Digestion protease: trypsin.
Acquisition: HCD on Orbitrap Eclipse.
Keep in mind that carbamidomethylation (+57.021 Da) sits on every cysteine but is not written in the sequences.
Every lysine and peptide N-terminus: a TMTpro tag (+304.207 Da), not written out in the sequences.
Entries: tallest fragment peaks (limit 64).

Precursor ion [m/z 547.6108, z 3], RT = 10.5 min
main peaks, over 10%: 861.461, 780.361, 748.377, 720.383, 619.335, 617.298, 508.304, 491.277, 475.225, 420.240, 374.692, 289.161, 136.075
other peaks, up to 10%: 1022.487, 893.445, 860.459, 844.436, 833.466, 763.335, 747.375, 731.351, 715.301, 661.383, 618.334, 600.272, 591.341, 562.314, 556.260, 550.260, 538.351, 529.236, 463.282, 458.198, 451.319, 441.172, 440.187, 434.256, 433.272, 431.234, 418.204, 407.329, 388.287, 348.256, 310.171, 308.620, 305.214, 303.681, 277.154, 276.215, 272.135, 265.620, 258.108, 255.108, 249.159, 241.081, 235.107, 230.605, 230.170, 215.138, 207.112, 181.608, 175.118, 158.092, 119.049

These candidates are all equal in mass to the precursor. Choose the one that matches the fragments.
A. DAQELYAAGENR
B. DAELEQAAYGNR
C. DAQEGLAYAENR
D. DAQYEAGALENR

Candidate A: DAQELYAAGENR. For the b and y ions, the match counts are 13 for A, 4 for B, 9 for C and 7 for D.

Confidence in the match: very strong, 99%
Peak identities:
136.08 imm(Y)
158.09 y1-NH3
175.12 y1
207.11 int. YA-CO
235.11 int. YA
249.16 int. LY-CO
258.11 int. QE
272.14 y2-NH3
277.15 int. LY
289.16 y2
305.21 whole tag
418.20 y3
420.24 b1
458.20 y4-NH3
463.28 a2
475.23 y4
491.28 b2
529.24 y5-NH3
591.34 a3
600.27 y6-NH3
617.30 y6
619.34 b3
720.38 a4
731.35 b4-NH3
748.38 b4
763.34 y7-NH3
780.36 y7
833.47 a5
844.44 b5-NH3
861.46 b5
893.45 y8
1022.49 y9